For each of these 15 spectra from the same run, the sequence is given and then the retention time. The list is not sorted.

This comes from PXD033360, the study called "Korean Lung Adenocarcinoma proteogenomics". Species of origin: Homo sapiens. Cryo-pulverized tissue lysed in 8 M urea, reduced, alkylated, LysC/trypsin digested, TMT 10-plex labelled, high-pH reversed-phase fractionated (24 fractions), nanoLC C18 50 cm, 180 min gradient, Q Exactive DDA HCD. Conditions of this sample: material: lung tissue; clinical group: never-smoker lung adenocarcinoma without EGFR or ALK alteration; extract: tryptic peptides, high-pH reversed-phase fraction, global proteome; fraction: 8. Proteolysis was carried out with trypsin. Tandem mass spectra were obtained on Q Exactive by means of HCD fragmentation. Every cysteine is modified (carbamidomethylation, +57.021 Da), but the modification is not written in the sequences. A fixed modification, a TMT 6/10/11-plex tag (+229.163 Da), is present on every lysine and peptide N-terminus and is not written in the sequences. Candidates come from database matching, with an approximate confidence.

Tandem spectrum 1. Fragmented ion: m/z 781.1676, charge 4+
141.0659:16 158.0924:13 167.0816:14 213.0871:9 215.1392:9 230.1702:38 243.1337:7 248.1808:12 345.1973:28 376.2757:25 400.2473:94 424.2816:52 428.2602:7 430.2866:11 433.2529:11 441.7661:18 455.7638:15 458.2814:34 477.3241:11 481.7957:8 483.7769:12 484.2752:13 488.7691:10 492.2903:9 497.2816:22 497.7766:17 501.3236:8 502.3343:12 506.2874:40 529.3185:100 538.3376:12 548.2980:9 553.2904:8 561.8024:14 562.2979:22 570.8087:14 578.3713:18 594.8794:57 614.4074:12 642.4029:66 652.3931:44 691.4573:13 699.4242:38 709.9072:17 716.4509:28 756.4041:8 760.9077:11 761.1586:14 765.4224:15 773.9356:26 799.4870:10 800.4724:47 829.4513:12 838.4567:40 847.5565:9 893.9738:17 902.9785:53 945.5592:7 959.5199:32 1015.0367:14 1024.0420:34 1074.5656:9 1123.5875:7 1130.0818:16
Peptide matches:
#1 DIALGM[Oxidation]QTEIEEQDDILDRLTTK | very strong, 99%
Labelled peaks:
m/z 215.1392: LT internal
m/z 230.1702: tag ion
m/z 243.1337: EI internal
m/z 345.1973: b(1)
m/z 376.2757: y(1)
m/z 424.2816: y(5)++
m/z 430.2866: a(2)
m/z 458.2814: b(2)
m/z 477.3241: y(2)
m/z 481.7957: y(6)++
m/z 501.3236: a(3)
m/z 529.3185: b(3)
m/z 538.3376: y(7)++
m/z 578.3713: y(3)
m/z 594.8794: y(8)++
m/z 614.4074: a(4)
m/z 642.4029: b(4)
m/z 652.3931: y(9)++
m/z 691.4573: y(4)
m/z 699.4242: b(5)
m/z 709.9072: y(10)++
m/z 765.4224: y(11)-NH3++
m/z 773.9356: y(11)++
m/z 829.4513: y(12)-H2O++
m/z 838.4567: y(12)++
m/z 847.5565: y(5)
m/z 893.9738: y(13)-H2O++
m/z 902.9785: y(13)++
m/z 945.5592: y(6)-NH3
m/z 959.5199: y(14)++
m/z 1015.0367: y(15)-H2O++
m/z 1024.0420: y(15)++
m/z 1074.5656: y(16)++
m/z 1130.0818: y(17)-NH3++
RT (min): 156.6

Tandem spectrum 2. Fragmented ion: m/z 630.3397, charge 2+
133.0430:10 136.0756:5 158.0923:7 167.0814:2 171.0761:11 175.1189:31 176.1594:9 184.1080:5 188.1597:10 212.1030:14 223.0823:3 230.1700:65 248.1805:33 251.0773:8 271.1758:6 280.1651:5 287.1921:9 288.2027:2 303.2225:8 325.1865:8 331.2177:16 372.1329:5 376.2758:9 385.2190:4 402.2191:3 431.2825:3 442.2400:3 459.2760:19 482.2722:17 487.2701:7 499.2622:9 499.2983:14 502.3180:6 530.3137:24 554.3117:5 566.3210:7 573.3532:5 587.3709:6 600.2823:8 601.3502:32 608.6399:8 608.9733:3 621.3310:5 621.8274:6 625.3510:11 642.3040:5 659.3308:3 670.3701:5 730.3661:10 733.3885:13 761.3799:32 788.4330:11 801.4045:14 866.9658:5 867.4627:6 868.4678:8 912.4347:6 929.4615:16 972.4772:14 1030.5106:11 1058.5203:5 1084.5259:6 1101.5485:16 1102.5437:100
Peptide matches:
#1 TQAACPNIR | very strong, 99%
Labelled peaks:
m/z 133.0430: imm. C(cam)
m/z 158.0923: y(1)-NH3
m/z 175.1189: y(1)
m/z 230.1700: tag ion
m/z 271.1758: y(2)-NH3
m/z 288.2027: y(2)
m/z 303.2225: a(1)
m/z 325.1865: PNI internal
m/z 331.2177: b(1)
m/z 372.1329: CPN internal
m/z 385.2190: y(3)-NH3
m/z 431.2825: a(2)
m/z 459.2760: b(2)
m/z 482.2722: y(4)-NH3
m/z 499.2983: y(4)
m/z 502.3180: a(3)
m/z 530.3137: b(3)
m/z 573.3532: a(4)
m/z 601.3502: b(4)
m/z 621.3310: p-H2O++
m/z 621.8274: p-NH3++
m/z 642.3040: y(5)-NH3
m/z 659.3308: y(5)
m/z 730.3661: y(6)
m/z 733.3885: a(5)
m/z 761.3799: b(5)
m/z 801.4045: y(7)
m/z 912.4347: y(8)-NH3
m/z 929.4615: y(8)
m/z 972.4772: b(7)
RT (min): 88.0

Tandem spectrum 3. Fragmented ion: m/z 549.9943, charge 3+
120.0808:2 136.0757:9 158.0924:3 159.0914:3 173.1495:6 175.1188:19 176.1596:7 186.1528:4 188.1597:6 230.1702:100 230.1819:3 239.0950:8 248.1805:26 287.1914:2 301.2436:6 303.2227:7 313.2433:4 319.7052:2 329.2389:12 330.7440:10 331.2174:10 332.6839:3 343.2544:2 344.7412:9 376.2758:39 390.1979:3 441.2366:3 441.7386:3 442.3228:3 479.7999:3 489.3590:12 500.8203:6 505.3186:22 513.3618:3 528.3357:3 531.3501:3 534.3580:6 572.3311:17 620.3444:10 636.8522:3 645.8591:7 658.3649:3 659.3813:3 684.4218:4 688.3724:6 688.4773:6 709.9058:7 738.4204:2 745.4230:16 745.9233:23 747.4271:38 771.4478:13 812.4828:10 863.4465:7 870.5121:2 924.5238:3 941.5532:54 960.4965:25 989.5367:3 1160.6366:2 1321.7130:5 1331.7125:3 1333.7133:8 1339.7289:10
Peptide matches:
#1 TKPGWDEK | very strong, 99%
Labelled peaks:
m/z 159.0914: imm. W
m/z 230.1702: tag ion
m/z 303.2227: a(1)
m/z 331.2174: b(1)
m/z 344.7412: b(2)++
m/z 376.2758: y(1)
m/z 505.3186: y(2)
m/z 572.3311: b(6)++
m/z 620.3444: y(3)
m/z 636.8522: b(7)++
m/z 659.3813: y(7)++
m/z 688.4773: b(2)
m/z 863.4465: y(5)
m/z 960.4965: y(6)
RT (min): 107.6

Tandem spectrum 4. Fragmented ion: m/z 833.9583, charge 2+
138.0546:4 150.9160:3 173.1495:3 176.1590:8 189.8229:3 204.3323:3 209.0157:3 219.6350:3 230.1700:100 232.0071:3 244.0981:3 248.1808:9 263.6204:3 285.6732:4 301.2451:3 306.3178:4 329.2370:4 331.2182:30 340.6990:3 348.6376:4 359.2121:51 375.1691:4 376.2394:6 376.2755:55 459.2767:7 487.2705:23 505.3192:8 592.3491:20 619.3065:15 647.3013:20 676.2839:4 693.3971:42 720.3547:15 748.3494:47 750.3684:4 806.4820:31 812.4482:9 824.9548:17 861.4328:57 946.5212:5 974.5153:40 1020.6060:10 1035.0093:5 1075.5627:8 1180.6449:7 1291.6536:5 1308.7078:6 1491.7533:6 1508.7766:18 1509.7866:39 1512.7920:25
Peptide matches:
#1 EQCTLLTSEK | very strong, 99%
Labelled peaks:
m/z 230.1700: tag ion
m/z 331.2182: a(1)
m/z 359.2121: b(1)
m/z 375.1691: CTL internal
m/z 376.2755: y(1)
m/z 459.2767: a(2)
m/z 487.2705: b(2)
m/z 505.3192: y(2)
m/z 592.3491: y(3)
m/z 619.3065: a(3)
m/z 647.3013: b(3)
m/z 693.3971: y(4)
m/z 720.3547: a(4)
m/z 748.3494: b(4)
m/z 806.4820: y(5)
m/z 824.9548: p-H2O++
m/z 861.4328: b(5)
m/z 946.5212: a(6)
m/z 974.5153: b(6)
m/z 1020.6060: y(7)
m/z 1075.5627: b(7)
m/z 1180.6449: y(8)
m/z 1308.7078: y(9)
RT (min): 124.2

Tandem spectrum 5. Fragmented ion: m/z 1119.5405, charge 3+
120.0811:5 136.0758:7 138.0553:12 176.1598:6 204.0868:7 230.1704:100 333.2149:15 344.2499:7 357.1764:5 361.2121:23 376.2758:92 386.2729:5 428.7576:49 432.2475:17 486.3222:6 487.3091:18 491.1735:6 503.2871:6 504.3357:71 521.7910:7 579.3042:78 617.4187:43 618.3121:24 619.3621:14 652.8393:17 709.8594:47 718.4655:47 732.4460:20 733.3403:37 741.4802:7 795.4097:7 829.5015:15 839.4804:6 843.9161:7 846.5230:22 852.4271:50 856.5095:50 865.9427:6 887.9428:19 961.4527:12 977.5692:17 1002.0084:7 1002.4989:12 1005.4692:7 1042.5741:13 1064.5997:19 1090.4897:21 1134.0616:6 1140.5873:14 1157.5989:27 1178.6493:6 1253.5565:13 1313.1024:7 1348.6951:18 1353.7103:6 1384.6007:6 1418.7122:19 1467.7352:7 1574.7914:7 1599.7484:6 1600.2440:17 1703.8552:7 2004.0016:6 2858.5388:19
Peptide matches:
#1 MAADDVEEYMIERPEPEFQDLNEK | very strong, 99%
Labelled peaks:
m/z 120.0811: imm. F
m/z 136.0758: imm. Y
m/z 230.1704: tag ion
m/z 333.2149: a(1)
m/z 357.1764: QDL internal
m/z 361.2121: b(1)
m/z 376.2758: y(1)
m/z 432.2475: b(2)
m/z 487.3091: y(2)-H2O
m/z 503.2871: b(3)
m/z 618.3121: b(4)
m/z 619.3621: y(3)
m/z 732.4460: y(4)
m/z 733.3403: b(5)
m/z 865.9427: y(12)++
m/z 961.4527: b(7)
m/z 1090.4897: b(8)
m/z 1134.0616: y(16)++
m/z 1253.5565: b(9)
m/z 1313.1024: b(20)++
m/z 1348.6951: y(9)
m/z 1384.6007: b(10)
m/z 1574.7914: y(11)
RT (min): 162.1

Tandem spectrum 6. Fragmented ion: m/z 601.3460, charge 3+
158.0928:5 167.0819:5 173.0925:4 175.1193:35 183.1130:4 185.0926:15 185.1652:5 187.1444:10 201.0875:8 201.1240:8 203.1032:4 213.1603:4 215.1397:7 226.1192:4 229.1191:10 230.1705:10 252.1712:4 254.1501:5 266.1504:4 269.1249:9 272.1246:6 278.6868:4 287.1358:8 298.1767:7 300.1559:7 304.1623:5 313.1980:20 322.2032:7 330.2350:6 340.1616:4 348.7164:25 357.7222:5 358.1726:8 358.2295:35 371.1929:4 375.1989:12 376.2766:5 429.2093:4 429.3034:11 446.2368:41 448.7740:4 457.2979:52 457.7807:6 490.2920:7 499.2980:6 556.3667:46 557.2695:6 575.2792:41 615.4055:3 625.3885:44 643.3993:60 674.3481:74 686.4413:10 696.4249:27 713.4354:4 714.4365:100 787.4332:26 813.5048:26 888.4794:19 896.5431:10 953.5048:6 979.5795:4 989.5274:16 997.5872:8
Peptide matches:
#1 QVVSAVTTLVEAAER | very strong, 99%
Labelled peaks:
m/z 158.0928: y(1)-NH3
m/z 173.0925: EA-CO internal
m/z 175.1193: y(1)
m/z 183.1130: VT-H2O internal
m/z 185.0926: TT-H2O internal
m/z 185.1652: LV-CO internal
m/z 187.1444: TL-CO internal
m/z 201.0875: EA internal
m/z 201.1240: VT internal
m/z 203.1032: TT internal
m/z 213.1603: LV internal
m/z 215.1397: TL internal
m/z 229.1191: VE internal
m/z 230.1705: tag ion
m/z 272.1246: EAA internal
m/z 287.1358: y(2)-NH3
m/z 300.1559: VEA internal
m/z 304.1623: y(2)
m/z 330.2350: a(1)
m/z 358.1726: y(3)-NH3
m/z 358.2295: b(1)
m/z 371.1929: VEAA internal
m/z 375.1989: y(3)
m/z 429.2093: y(4)-NH3
m/z 429.3034: a(2)
m/z 446.2368: y(4)
m/z 457.2979: b(2)
m/z 556.3667: b(3)
m/z 557.2695: y(5)-H2O
m/z 575.2792: y(5)
m/z 615.4055: a(4)
m/z 625.3885: b(4)-H2O
m/z 643.3993: b(4)
m/z 674.3481: y(6)
m/z 686.4413: a(5)
m/z 696.4249: b(5)-H2O
m/z 714.4365: b(5)
m/z 787.4332: y(7)
m/z 813.5048: b(6)
m/z 888.4794: y(8)
m/z 896.5431: b(7)-H2O
m/z 989.5274: y(9)
m/z 997.5872: b(8)-H2O
RT (min): 171.6

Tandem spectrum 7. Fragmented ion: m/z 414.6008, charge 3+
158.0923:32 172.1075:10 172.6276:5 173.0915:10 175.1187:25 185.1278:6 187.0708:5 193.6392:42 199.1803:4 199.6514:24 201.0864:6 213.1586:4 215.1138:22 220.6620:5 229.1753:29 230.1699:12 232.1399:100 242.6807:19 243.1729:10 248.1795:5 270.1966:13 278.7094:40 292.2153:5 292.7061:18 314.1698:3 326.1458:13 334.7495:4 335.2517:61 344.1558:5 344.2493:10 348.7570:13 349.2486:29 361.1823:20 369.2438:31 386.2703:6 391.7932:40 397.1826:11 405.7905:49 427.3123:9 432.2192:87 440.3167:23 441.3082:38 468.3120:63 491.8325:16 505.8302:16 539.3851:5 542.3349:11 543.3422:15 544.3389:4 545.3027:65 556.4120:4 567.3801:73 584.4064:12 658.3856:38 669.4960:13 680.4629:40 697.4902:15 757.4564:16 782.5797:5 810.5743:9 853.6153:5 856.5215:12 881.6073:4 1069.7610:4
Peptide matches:
#1 RVVLLAEGR | very strong, 99%
Labelled peaks:
m/z 158.0923: y(1)-NH3
m/z 173.0915: AE-CO internal
m/z 175.1187: y(1)
m/z 185.1278: LA internal
m/z 187.0708: EG internal
m/z 193.6392: b(1)++
m/z 201.0864: AE internal
m/z 213.1586: VL internal
m/z 215.1138: y(2)-NH3
m/z 230.1699: tag ion
m/z 232.1399: y(2)
m/z 243.1729: b(2)++
m/z 292.7061: b(3)++
m/z 314.1698: LAE internal
m/z 344.1558: y(3)-NH3
m/z 349.2486: b(4)++
m/z 361.1823: y(3)
m/z 386.2703: b(1)
m/z 405.7905: b(5)++
m/z 432.2192: y(4)
m/z 441.3082: b(6)++
m/z 468.3120: b(2)-NH3
m/z 505.8302: b(7)++
m/z 545.3027: y(5)
m/z 556.4120: a(3)
m/z 567.3801: b(3)-NH3
m/z 584.4064: b(3)
m/z 658.3856: y(6)
m/z 669.4960: a(4)
m/z 680.4629: b(4)-NH3
m/z 697.4902: b(4)
m/z 757.4564: y(7)
m/z 782.5797: a(5)
m/z 810.5743: b(5)
m/z 853.6153: a(6)
m/z 856.5215: y(8)
m/z 881.6073: b(6)
RT (min): 108.8

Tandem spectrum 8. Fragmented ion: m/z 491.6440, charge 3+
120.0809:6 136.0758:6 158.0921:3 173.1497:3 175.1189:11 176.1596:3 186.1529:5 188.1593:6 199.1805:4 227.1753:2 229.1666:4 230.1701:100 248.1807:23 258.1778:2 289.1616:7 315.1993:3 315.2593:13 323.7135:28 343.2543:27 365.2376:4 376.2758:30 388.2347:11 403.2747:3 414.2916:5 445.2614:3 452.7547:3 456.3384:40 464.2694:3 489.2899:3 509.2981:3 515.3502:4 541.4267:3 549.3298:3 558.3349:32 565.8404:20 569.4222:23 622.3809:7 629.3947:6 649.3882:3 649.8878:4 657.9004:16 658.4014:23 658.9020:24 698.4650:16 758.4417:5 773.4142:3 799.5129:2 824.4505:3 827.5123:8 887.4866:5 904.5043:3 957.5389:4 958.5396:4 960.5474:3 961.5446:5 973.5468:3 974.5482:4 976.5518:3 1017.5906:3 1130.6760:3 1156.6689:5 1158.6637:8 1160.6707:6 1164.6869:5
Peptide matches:
#1 ILIEENRK | very strong, 99%
Labelled peaks:
m/z 199.1805: LI-CO internal
m/z 227.1753: LI internal
m/z 230.1701: tag ion
m/z 258.1778: y(2)-NH3++
m/z 315.1993: y(3)-NH3++
m/z 315.2593: a(1)
m/z 323.7135: y(3)++
m/z 343.2543: b(1)
m/z 376.2758: y(1)
m/z 388.2347: y(4)++
m/z 452.7547: y(5)++
m/z 456.3384: b(2)
m/z 509.2981: y(6)++
m/z 515.3502: y(2)-NH3
m/z 541.4267: a(3)
m/z 549.3298: b(7)++
m/z 565.8404: y(7)++
m/z 569.4222: b(3)
m/z 629.3947: y(3)-NH3
m/z 698.4650: b(4)
m/z 758.4417: y(4)-NH3
m/z 799.5129: a(5)
m/z 827.5123: b(5)
m/z 887.4866: y(5)-NH3
m/z 904.5043: y(5)
m/z 1017.5906: y(6)
m/z 1130.6760: y(7)
RT (min): 113.6

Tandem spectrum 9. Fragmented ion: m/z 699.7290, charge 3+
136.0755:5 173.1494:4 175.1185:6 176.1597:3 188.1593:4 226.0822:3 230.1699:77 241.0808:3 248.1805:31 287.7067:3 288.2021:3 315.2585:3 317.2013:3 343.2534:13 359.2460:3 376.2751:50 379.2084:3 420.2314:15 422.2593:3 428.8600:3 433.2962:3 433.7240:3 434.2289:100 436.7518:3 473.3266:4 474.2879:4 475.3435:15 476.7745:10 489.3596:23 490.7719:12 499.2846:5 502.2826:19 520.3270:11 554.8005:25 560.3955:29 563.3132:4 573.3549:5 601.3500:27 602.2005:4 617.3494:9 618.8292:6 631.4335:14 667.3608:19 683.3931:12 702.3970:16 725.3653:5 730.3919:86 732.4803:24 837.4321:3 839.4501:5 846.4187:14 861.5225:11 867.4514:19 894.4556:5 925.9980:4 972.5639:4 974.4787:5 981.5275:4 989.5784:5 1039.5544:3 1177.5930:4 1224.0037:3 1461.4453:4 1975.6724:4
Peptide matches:
#1 SGQVEHLQQETAALK | very strong, 99%
Labelled peaks:
m/z 230.1699: tag ion
m/z 317.2013: b(1)
m/z 359.2460: y(1)-NH3
m/z 376.2751: y(1)
m/z 379.2084: HLQ internal
m/z 422.2593: y(6)-H2O++
m/z 434.2289: b(6)++
m/z 474.2879: a(3)
m/z 489.3596: y(2)
m/z 490.7719: b(7)++
m/z 502.2826: b(3)
m/z 554.8005: b(8)++
m/z 560.3955: y(3)
m/z 573.3549: a(4)
m/z 601.3500: b(4)
m/z 618.8292: b(9)++
m/z 631.4335: y(4)
m/z 702.3970: a(5)
m/z 725.3653: b(11)-NH3++
m/z 730.3919: b(5)
m/z 732.4803: y(5)
m/z 839.4501: a(6)
m/z 861.5225: y(6)
m/z 867.4514: b(6)
m/z 972.5639: y(7)-NH3
m/z 989.5784: y(7)
RT (min): 122.4

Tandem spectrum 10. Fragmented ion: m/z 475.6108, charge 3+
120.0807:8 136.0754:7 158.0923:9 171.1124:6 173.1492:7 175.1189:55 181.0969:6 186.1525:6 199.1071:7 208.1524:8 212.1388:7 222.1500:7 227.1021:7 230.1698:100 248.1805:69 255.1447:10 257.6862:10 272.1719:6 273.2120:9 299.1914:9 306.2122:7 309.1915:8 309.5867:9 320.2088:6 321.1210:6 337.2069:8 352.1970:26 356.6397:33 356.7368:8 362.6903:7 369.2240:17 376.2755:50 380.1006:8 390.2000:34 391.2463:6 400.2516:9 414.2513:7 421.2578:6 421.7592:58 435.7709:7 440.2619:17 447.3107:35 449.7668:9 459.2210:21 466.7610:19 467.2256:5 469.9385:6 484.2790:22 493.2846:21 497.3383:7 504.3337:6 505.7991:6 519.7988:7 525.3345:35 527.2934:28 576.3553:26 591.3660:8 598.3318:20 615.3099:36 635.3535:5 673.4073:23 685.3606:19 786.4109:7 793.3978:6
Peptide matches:
#1 RGVPTSASAPPR | very strong, 99%
Labelled peaks:
m/z 158.0923: y(1)-NH3
m/z 175.1189: y(1)
m/z 222.1500: b(2)++
m/z 230.1698: tag ion
m/z 255.1447: y(2)-NH3
m/z 272.1719: y(2)
m/z 320.2088: b(4)++
m/z 352.1970: y(3)-NH3
m/z 369.2240: y(3)
m/z 414.2513: b(6)++
m/z 440.2619: y(4)
m/z 449.7668: b(7)++
m/z 469.9385: p-NH3+++
m/z 484.2790: b(8)-H2O++
m/z 493.2846: b(8)++
m/z 519.7988: b(9)-H2O++
m/z 525.3345: b(3)-NH3
m/z 527.2934: y(5)
m/z 598.3318: y(6)
m/z 685.3606: y(7)
m/z 786.4109: y(8)
RT (min): 77.9

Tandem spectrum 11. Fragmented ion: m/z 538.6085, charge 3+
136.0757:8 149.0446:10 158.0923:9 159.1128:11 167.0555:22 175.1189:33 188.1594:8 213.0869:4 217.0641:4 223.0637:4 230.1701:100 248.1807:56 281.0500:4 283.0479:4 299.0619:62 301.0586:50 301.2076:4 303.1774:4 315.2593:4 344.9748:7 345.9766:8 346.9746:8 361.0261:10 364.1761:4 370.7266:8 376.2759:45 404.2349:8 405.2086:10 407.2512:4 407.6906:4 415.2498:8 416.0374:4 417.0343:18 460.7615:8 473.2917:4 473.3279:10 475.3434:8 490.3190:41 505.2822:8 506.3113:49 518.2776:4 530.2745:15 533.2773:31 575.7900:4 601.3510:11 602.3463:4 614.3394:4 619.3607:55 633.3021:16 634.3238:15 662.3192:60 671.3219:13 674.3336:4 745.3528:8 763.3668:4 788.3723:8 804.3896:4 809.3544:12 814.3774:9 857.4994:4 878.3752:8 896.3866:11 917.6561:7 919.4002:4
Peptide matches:
#1 SSEEM[Oxidation]SVENK | very strong, 99%
Labelled peaks:
m/z 230.1701: tag ion
m/z 376.2759: y(1)
m/z 404.2349: b(2)
m/z 473.2917: y(2)-NH3
m/z 490.3190: y(2)
m/z 505.2822: a(3)
m/z 533.2773: b(3)
m/z 601.3510: y(3)-H2O
m/z 619.3607: y(3)
m/z 634.3238: a(4)
m/z 662.3192: b(4)
m/z 745.3528: b(5)-CH4SO
m/z 809.3544: b(5)
m/z 878.3752: b(6)-H2O
m/z 896.3866: b(6)
RT (min): 91.1

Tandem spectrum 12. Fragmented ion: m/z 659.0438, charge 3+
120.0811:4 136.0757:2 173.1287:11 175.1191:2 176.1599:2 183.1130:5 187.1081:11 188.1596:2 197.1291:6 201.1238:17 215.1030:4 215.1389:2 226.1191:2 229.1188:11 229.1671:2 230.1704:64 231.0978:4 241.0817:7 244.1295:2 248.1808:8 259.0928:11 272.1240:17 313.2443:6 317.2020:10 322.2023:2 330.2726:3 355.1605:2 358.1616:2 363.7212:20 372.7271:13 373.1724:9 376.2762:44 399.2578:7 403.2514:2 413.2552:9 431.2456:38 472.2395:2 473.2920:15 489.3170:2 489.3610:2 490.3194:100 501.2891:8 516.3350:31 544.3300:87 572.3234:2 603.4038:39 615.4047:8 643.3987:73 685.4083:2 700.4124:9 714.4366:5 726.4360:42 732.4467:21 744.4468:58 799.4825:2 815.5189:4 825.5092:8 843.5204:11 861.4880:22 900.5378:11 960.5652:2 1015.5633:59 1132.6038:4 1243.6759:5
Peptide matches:
#1 SNIVTVGDVEEINK | very strong, 99%
Labelled peaks:
m/z 173.1287: VT-CO internal
m/z 183.1130: VT-H2O internal
m/z 187.1081: DV-CO internal
m/z 201.1238: VT internal
m/z 215.1030: DV internal
m/z 229.1188: VE internal
m/z 230.1704: tag ion
m/z 231.0978: EE-CO internal
m/z 241.0817: EE-H2O internal
m/z 259.0928: EE internal
m/z 272.1240: VGD internal
m/z 317.2020: b(1)
m/z 358.1616: VEE internal
m/z 373.1724: TVGD internal
m/z 376.2762: y(1)
m/z 403.2514: a(2)
m/z 431.2456: b(2)
m/z 473.2920: y(2)-NH3
m/z 490.3194: y(2)
m/z 516.3350: a(3)
m/z 544.3300: b(3)
m/z 603.4038: y(3)
m/z 615.4047: a(4)
m/z 643.3987: b(4)
m/z 714.4366: y(4)-H2O
m/z 726.4360: b(5)-H2O
m/z 732.4467: y(4)
m/z 744.4468: b(5)
m/z 815.5189: a(6)
m/z 825.5092: b(6)-H2O
m/z 843.5204: b(6)
m/z 861.4880: y(5)
m/z 900.5378: b(7)
m/z 960.5652: y(6)
m/z 1015.5633: b(8)
m/z 1132.6038: y(8)
m/z 1243.6759: b(10)
RT (min): 147.3

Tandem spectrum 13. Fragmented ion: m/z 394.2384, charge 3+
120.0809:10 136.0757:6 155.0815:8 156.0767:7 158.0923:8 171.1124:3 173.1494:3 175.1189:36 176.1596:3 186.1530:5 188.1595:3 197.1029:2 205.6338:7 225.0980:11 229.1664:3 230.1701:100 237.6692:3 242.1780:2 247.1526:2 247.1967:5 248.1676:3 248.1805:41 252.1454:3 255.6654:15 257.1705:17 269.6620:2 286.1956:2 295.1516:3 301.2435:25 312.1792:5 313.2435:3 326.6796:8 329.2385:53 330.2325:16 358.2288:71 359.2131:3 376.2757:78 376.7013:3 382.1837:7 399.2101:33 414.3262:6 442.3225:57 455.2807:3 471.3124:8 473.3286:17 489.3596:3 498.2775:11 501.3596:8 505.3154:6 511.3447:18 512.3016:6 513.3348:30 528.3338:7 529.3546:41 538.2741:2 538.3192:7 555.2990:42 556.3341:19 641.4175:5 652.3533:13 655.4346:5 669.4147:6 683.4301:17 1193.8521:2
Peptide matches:
#1 VLSPGVSHR | very strong, 99%
Labelled peaks:
m/z 155.0815: PG internal
m/z 158.0923: y(1)-NH3
m/z 175.1189: y(1)
m/z 197.1029: SH-CO internal
m/z 225.0980: SH internal
m/z 230.1701: tag ion
m/z 295.1516: y(2)-NH3
m/z 301.2435: a(1)
m/z 312.1792: y(2)
m/z 326.6796: y(6)++
m/z 329.2385: b(1)
m/z 382.1837: y(3)-NH3
m/z 399.2101: y(3)
m/z 414.3262: a(2)
m/z 442.3225: b(2)
m/z 498.2775: y(4)
m/z 501.3596: a(3)
m/z 511.3447: b(3)-H2O
m/z 529.3546: b(3)
m/z 538.2741: y(5)-NH3
m/z 555.2990: y(5)
m/z 652.3533: y(6)
m/z 655.4346: a(5)
m/z 683.4301: b(5)
RT (min): 89.2

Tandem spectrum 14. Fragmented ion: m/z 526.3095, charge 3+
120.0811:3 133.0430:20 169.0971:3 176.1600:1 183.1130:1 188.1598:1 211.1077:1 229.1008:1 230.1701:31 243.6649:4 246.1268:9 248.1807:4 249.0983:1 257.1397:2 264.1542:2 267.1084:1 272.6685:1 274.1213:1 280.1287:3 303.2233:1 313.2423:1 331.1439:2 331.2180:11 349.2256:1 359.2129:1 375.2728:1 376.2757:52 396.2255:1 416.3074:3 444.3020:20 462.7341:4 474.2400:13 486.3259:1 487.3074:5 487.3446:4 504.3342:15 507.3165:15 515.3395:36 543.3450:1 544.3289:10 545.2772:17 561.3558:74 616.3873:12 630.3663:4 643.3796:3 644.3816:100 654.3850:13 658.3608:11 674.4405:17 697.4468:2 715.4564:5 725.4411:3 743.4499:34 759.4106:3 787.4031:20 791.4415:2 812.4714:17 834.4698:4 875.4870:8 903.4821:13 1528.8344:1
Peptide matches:
#1 TLAEVCLGQK | very strong, 99%
Labelled peaks:
m/z 133.0430: imm. C(cam)
m/z 230.1701: tag ion
m/z 246.1268: CL-CO internal
m/z 272.6685: y(3)-NH3++
m/z 274.1213: CL internal
m/z 303.2233: a(1)
m/z 331.1439: CLG internal
m/z 331.2180: b(1)
m/z 376.2757: y(1)
m/z 416.3074: a(2)
m/z 444.3020: b(2)
m/z 486.3259: y(2)-H2O
m/z 487.3074: y(2)-NH3
m/z 487.3446: a(3)
m/z 504.3342: y(2)
m/z 515.3395: b(3)
m/z 543.3450: y(3)-H2O
m/z 544.3289: y(3)-NH3
m/z 561.3558: y(3)
m/z 616.3873: a(4)
m/z 644.3816: b(4)
m/z 674.4405: y(4)
m/z 715.4564: a(5)
m/z 725.4411: b(5)-H2O
m/z 743.4499: b(5)
m/z 834.4698: y(5)
m/z 875.4870: a(6)
m/z 903.4821: b(6)
Likely also present: EDAIEHFMK/3 at m/z 526.62, with b(2) 474.2400, y(2) 507.3165, b(3) 545.2772, y(3) 654.3850, b(4) 658.3608, b(5) 787.4031, y(4) 791.4415
RT (min): 140.4

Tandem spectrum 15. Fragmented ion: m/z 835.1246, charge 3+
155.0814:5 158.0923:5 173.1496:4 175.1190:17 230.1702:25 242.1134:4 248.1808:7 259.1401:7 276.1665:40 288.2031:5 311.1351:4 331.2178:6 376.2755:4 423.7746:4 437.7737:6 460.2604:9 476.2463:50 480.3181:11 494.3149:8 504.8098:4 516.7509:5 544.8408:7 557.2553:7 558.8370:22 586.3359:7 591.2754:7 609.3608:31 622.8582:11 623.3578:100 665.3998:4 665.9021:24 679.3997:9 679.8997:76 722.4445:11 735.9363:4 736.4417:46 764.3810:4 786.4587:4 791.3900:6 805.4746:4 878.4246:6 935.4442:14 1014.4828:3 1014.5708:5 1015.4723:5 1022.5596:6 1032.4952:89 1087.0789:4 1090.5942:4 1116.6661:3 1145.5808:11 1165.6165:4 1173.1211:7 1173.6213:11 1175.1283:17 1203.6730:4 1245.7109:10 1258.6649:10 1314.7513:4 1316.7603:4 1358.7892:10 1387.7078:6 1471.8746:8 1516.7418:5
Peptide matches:
#1 TEGKIEELLPGSSIDAETR | very strong, 99%
Labelled peaks:
m/z 155.0814: PG internal
m/z 158.0923: y(1)-NH3
m/z 175.1190: y(1)
m/z 230.1702: tag ion
m/z 242.1134: PGS internal
m/z 259.1401: y(2)-NH3
m/z 276.1665: y(2)
m/z 331.2178: b(1)
m/z 437.7737: b(4)++
m/z 460.2604: b(2)
m/z 476.2463: y(4)
m/z 494.3149: b(5)++
m/z 516.7509: y(10)++
m/z 557.2553: PGSSID internal
m/z 558.8370: b(6)++
m/z 591.2754: y(5)
m/z 623.3578: b(7)++
m/z 679.8997: b(8)++
m/z 736.4417: b(9)++
m/z 791.3900: y(7)
m/z 878.4246: y(8)
m/z 935.4442: y(9)
m/z 1014.4828: y(10)-H2O
m/z 1014.5708: b(15)++
m/z 1015.4723: y(10)-NH3
m/z 1022.5596: y(17)++
m/z 1032.4952: y(10)
m/z 1087.0789: y(18)++
m/z 1116.6661: b(6)
m/z 1145.5808: y(11)
m/z 1245.7109: b(7)
m/z 1258.6649: y(12)
m/z 1358.7892: b(8)
m/z 1387.7078: y(13)
m/z 1471.8746: b(9)
m/z 1516.7418: y(14)
RT (min): 150.3